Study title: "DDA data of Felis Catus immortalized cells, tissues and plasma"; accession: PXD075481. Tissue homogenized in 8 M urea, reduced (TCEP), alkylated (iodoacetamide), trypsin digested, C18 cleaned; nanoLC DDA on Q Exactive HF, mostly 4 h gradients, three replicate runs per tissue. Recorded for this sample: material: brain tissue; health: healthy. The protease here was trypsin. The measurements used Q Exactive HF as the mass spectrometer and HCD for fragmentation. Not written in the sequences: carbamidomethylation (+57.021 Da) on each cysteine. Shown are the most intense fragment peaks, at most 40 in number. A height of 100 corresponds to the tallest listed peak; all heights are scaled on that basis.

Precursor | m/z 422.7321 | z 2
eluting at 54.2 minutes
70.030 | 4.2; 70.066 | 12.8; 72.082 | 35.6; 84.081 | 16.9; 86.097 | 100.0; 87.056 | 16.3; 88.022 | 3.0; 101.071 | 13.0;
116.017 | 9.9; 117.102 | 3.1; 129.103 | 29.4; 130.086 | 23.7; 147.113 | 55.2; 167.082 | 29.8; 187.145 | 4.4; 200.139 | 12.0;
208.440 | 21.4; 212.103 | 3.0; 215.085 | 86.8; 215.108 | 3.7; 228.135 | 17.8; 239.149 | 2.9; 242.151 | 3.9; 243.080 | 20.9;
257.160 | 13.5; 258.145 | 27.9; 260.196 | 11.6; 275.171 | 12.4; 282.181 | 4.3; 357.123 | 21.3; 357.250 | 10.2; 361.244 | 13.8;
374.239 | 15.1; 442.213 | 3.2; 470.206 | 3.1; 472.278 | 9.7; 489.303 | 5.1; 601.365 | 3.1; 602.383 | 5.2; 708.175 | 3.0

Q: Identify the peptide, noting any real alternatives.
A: [Gln->pyro-Glu]-QMLQTLK
Confidence in the match: almost certain, 99%

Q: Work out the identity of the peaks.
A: y(1) at 147.113; y(2) at 260.196; y(3) at 361.244; y(4) at 489.303; y(5) at 602.383; b(2) at 243.080; y(1)-H2O at 129.103; y(1)-NH3 at 130.086; y(4)-NH3 at 472.278; a(2) at 215.085; internal LQ at 242.151; immonium K-NH3 at 84.081; immonium L/I at 86.097; immonium Q at 101.071

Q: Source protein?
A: Fibronectin type III and SPRY domain containing 1 like (FSD1L, A0ABI7WT30), residues 167 to 173.

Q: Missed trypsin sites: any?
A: No missed sites.

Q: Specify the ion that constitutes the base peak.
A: m/z 86.097, ion immonium L/I, the immonium ion of leucine or isoleucine.

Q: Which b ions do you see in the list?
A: b2.